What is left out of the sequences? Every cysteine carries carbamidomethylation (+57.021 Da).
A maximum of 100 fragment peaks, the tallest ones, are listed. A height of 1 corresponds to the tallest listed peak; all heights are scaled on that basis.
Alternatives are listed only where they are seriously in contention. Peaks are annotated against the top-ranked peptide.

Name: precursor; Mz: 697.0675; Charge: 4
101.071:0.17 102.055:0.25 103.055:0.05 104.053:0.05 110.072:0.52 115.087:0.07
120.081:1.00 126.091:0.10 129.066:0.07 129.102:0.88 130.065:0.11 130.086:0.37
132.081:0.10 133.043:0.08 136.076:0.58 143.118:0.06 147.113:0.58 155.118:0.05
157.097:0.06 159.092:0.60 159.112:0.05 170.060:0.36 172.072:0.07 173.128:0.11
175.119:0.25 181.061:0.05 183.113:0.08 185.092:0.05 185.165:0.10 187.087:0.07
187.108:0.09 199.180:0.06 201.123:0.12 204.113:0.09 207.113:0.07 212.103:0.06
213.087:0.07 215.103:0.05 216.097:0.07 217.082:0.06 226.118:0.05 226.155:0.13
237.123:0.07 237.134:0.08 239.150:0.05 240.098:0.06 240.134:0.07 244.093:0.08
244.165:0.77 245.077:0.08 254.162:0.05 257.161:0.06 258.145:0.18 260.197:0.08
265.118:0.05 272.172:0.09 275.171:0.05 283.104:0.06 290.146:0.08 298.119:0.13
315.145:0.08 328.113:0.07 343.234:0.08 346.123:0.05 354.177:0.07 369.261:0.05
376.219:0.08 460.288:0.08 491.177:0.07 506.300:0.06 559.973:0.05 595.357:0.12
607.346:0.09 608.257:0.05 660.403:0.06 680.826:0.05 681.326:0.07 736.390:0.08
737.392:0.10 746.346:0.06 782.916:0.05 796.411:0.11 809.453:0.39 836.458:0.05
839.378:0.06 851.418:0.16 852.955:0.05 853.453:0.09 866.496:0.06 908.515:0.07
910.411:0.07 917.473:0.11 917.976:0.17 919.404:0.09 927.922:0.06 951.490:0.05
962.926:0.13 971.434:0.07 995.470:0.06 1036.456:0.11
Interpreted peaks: no assignments
Best candidate: no reliable match

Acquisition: Species in the dataset: Homo sapiens and Mycobacterium tuberculosis H37Rv. Sample details: material: exhaled breath condensate; extract: total protein, trypsin digest. Enzymatic digestion was performed using trypsin. MS used: Q Exactive HF-X.